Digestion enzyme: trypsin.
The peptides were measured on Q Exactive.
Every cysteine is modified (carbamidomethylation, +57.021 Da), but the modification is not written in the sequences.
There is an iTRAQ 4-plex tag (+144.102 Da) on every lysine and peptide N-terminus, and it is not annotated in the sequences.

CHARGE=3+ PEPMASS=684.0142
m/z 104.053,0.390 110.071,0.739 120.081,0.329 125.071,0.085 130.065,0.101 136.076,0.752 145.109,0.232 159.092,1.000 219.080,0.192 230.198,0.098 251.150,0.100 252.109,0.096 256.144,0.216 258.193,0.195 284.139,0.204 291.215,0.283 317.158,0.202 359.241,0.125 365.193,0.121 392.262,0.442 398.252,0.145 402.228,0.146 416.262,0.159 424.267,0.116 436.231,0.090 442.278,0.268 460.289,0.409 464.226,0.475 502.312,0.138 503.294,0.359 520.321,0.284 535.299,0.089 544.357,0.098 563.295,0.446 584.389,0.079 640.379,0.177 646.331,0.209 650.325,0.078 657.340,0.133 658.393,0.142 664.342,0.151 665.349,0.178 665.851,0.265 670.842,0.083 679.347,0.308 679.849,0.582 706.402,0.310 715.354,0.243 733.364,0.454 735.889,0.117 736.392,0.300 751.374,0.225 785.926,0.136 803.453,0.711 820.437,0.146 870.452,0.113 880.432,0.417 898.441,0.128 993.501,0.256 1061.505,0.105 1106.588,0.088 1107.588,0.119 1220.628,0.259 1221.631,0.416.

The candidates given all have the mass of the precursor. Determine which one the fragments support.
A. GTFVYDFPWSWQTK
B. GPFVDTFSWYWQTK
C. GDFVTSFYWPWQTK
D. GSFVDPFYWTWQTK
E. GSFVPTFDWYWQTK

The peptide is GDFVTSFYWPWQTK (C). Matching the b and y ions to the spectrum gives 5 for A, 4 for B, 13 for C, 7 for D and 6 for E.

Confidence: confident
Ions assigned:
120.081 imm. F
136.076 imm. Y
145.109 whole tag
159.092 imm. W
256.144 int WP-CO
284.139 int WP
291.215 y1
317.158 b2
392.262 y2
402.228 y5^2
436.231 a3
464.226 b3
502.312 y3-H2O
503.294 y3-NH3
520.321 y3
535.299 a4
563.295 b4
646.331 b5-H2O
664.342 b5
706.402 y4
733.364 b6-H2O
751.374 b6
803.453 y5
870.452 a7
880.432 b7-H2O
898.441 b7
1061.505 b8